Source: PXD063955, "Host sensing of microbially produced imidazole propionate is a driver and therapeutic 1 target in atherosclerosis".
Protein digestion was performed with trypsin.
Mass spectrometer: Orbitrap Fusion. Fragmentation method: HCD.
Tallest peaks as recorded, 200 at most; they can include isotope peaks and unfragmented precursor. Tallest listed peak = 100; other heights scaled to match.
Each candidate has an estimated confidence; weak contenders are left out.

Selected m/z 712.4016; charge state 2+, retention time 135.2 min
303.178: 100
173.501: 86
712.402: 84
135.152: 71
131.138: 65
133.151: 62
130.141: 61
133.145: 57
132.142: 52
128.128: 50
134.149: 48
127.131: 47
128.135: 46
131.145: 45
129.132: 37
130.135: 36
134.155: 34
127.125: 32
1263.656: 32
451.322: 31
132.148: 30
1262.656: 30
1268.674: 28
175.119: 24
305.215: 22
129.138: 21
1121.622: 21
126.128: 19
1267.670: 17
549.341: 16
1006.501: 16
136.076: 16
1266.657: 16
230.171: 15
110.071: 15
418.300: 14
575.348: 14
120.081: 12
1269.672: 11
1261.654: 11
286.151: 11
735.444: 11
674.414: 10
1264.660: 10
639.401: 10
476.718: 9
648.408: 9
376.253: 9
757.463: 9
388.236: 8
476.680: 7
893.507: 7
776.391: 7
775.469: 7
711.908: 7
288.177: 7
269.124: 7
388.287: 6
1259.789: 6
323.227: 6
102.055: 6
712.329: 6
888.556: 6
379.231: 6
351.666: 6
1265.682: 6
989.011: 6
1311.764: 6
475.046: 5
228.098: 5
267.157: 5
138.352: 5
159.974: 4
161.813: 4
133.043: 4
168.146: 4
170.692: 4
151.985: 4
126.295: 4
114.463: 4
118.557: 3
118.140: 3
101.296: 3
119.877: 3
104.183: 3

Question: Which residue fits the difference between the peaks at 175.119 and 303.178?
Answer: Gap of 128.059 observed, consistent with residue mass 128.059 for glutamine (Q).

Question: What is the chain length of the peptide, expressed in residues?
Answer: It has 10 residues.

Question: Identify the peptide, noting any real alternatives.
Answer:
#1 [TMTpro]-LMVSASIDQR [99%]

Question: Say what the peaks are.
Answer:
reporter 126.128
reporter 127.125
reporter 127.131
reporter 128.128
reporter 128.135
reporter 129.132
reporter 129.138
reporter 130.135
reporter 130.141
reporter 131.138
reporter 131.145
reporter 132.142
reporter 132.148
reporter 133.145
reporter 133.151
reporter 134.149
reporter 134.155
reporter 135.152
y1 175.119
y2-NH3 286.151
y2 303.178
intact tag 305.215
b1 418.300
b2 549.341
b3 648.408
prec^2+ 712.402
b4 735.444
y7 776.391
b6 893.507
y9 1006.501
b8 1121.622
Further peaks fit a co-eluting peptide: [TMTpro]-AAQVTIQSSGTFSTK[TMTpro] [z=3] - y1 451.322, b3 575.348, y3 639.401, b4 674.414, b5 775.469